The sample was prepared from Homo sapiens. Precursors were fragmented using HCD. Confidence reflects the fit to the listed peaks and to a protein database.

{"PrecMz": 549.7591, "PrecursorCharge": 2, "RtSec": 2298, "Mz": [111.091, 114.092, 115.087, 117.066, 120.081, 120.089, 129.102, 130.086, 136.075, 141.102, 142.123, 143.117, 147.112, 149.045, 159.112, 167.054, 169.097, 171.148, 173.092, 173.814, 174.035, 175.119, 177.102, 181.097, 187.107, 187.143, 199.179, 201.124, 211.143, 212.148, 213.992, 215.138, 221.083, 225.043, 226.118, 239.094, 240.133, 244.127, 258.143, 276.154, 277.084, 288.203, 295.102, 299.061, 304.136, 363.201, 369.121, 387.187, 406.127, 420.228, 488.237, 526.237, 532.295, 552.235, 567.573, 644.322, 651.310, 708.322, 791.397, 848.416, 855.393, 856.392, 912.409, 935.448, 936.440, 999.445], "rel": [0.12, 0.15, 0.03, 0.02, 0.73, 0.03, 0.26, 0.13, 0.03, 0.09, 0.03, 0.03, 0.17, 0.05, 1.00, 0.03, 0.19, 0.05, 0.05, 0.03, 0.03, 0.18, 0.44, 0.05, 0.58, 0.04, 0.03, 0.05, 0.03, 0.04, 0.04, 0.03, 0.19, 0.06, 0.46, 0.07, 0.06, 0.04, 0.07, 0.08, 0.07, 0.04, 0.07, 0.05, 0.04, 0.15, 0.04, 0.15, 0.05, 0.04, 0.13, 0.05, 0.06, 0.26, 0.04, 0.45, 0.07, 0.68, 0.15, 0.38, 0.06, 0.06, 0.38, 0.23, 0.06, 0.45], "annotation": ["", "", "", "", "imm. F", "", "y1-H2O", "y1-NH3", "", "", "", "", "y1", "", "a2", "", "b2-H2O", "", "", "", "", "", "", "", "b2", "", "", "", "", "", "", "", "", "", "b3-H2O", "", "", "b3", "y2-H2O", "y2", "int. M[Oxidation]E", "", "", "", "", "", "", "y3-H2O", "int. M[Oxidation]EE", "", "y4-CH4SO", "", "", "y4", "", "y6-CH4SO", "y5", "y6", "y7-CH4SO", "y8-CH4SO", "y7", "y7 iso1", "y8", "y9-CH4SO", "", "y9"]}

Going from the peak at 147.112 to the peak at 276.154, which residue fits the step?
The residue matching the gap of 129.042 is glutamate (E), residue mass 129.043.

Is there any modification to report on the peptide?
Yes. Modification list: oxidation on M7.

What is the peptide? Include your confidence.
VSGFGVM[Oxidation]EEK
How sure: 0.99

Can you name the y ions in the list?
y1, y2, y4, y5, y6, y7, y8 and y9.

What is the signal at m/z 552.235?
m/z: 552.235 | Ion: y4 | Description: the last 4 residues (MEEK), charge 1+